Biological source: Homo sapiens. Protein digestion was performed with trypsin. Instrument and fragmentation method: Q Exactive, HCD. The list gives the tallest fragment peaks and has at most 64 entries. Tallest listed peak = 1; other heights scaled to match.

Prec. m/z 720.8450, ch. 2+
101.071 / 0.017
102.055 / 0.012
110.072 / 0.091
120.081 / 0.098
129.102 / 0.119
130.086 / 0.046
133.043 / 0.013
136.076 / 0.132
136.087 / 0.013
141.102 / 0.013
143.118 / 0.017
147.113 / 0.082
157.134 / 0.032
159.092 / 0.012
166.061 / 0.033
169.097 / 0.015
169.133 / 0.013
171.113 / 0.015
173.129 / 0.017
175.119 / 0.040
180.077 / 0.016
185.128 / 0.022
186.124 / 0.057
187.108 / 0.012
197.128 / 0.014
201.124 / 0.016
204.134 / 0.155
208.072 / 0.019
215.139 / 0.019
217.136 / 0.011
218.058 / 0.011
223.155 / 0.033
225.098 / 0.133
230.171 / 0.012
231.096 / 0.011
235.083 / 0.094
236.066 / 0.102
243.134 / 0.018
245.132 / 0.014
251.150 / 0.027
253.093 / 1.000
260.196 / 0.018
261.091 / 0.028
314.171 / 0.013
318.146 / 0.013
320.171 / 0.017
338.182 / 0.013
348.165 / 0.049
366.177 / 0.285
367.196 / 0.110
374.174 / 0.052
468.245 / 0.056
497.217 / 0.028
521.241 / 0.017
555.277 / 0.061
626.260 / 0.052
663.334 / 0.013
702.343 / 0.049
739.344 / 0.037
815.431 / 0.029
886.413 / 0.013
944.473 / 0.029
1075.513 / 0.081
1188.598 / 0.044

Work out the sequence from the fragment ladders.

The neutral mass of the precursor (m/z 720.8450, 2+) is 1439.675 Da.

The y-ion series, read from the C-terminus, with a start of 19.018 (water plus a proton):
y1 147.113: +128.095 = K
y2 204.134: +57.021 = G
y3 367.196: +163.062 = Y
y4 468.245: +101.049 = T
y5 555.277: +87.032 = S
y6 702.343: +147.066 = F
y7 815.431: +113.088 = L/I
y8 944.473: +129.042 = E
y9 1075.513: +131.040 = M
y10 1188.598: +113.085 = L/I
What remains between the final y ion and the whole peptide (MH+)? 252.08 = a gap that could be D + H

Stepping through the b ions from the N-terminus, beginning from a proton (1.007):
b2 253.093: +252.086 = a gap that could be D + H
b3 366.177: +113.084 = L/I
b4 497.217: +131.040 = M
b5 626.260: +129.043 = E
b6 739.344: +113.084 = L/I
b7 886.413: +147.069 = F

Sequence with mass gaps: [gap 252.086]LMELFSTYGK. I and L are not distinguished.

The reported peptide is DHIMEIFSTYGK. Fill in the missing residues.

The gap of 252.086 is DH, calculated 252.086.
Calculated mass 1439.676 Da; observed 1439.675 Da.

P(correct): 0.99
Peak annotations: 147.113 y1 +K, 204.134 y2 +G, 367.196 y3 +Y, 468.245 y4 +T, 555.277 y5 +S, 702.343 y6 +F, 815.431 y7 +I, 944.473 y8 +E, 1075.513 y9 +M, 1188.598 y10 +I, 663.334 y11++ +H, 253.093 b2 +DH, 366.177 b3 +I, 497.217 b4 +M, 626.260 b5 +E, 739.344 b6 +I, 886.413 b7 +F, 129.102 y1-H2O, 130.086 y1-NH3, 186.124 y2-H2O, 187.108 y2-NH3, 235.083 b2-H2O, 348.165 b3-H2O, 225.098 a2, 338.182 a3, 215.139 internal EI-CO, 217.136 internal IM-CO, 223.155 internal HI-CO, 243.134 internal EI, 245.132 internal IM, 251.150 internal HI, 261.091 internal ME, 374.174 internal IME, 521.241 internal MEIF, 102.055 immonium E, 110.072 immonium H, 120.081 immonium F, 136.076 immonium Y